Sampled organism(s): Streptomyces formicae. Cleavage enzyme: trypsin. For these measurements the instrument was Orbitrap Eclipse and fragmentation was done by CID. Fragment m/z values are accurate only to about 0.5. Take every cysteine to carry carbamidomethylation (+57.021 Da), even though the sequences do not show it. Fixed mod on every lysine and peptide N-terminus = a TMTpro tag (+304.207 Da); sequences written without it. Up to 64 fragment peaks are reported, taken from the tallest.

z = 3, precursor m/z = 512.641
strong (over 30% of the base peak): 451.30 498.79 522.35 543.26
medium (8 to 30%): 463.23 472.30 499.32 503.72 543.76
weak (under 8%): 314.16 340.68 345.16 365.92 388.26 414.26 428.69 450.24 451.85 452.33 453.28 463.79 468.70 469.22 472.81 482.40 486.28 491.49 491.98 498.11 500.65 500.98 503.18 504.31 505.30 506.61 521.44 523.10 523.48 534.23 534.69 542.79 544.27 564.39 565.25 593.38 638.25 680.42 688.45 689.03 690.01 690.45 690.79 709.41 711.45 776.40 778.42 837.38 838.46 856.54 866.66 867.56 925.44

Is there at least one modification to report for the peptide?
None.

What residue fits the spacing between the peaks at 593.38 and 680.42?
Difference 87.04, in line with serine (S) (residue mass 87.03).

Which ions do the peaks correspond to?
m/z 451.30: y1
m/z 522.35: y2
m/z 593.38: y3
m/z 680.42: y4
m/z 340.68: y4²⁺
m/z 414.26: y5²⁺
m/z 709.41: b4
m/z 856.54: b5
m/z 472.30: b6²⁺
m/z 543.26: b8²⁺
m/z 504.31: y2-H2O
m/z 463.23: b6-H2O²⁺
m/z 498.79: b7-H2O²⁺
m/z 505.30: y2-H2O 13C

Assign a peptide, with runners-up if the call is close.
VYAAFSAAK [0.99]

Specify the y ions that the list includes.
y1, y2, y3, y4 and y5.